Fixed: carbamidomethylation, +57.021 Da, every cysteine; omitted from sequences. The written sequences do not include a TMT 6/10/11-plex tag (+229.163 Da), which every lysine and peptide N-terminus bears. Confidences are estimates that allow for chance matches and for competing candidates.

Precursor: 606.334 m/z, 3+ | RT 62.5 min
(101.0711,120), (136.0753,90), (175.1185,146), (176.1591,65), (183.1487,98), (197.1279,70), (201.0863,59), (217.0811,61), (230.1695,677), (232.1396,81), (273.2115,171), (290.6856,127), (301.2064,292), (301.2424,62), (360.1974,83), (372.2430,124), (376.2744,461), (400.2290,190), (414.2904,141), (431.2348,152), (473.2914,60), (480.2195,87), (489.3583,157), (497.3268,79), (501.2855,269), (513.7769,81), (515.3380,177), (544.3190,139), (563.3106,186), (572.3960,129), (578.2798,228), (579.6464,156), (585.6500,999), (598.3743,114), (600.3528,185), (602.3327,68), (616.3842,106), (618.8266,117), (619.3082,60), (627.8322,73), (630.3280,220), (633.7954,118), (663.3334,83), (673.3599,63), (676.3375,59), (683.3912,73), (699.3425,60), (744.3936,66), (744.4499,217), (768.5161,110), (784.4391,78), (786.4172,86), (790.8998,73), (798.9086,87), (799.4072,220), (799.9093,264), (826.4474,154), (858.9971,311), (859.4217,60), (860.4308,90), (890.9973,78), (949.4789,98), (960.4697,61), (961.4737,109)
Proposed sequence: ALTTQLTDAELAQGR
Estimated confidence: 99%
Modifications: only the fixed ones
Elemental formula: C74[13C]4H134N21[15N]O27
Theoretical neutral mass: 1815.9893 Da
Share of listed intensity explained: 31%
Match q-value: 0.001
Organism: Mus musculus
Measured neutral mass: 1815.980 Da
Stretches of unproven order: none
Ions assigned:
175.12: y1
232.14: y2
360.20: y3
431.23: y4
544.32: y5
673.36: y6
744.39: y7
859.42: y8
960.47: y9
301.21: b1
414.29: b2
515.34: b3
616.38: b4
744.45: b5
497.33: b3-H2O
598.37: b4-H2O
273.21: a1
101.07: immonium Q
230.17: tag ion

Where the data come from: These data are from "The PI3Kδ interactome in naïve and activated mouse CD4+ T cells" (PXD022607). Taxonomy: Mus musculus. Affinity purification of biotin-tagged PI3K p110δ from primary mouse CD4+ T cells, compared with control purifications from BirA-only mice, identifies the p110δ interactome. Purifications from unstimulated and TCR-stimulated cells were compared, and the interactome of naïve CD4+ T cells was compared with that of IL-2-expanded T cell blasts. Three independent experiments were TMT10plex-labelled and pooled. Conditions of this sample: material: CD4+ T cell blasts; extract: streptavidin affinity purification; mixed: p110δ-AviTag vs control pull-down, unstimulated vs TCR-stimulated. Enzyme: trypsin. Peptides were fragmented with HCD and the spectra were recorded on Q Exactive Plus.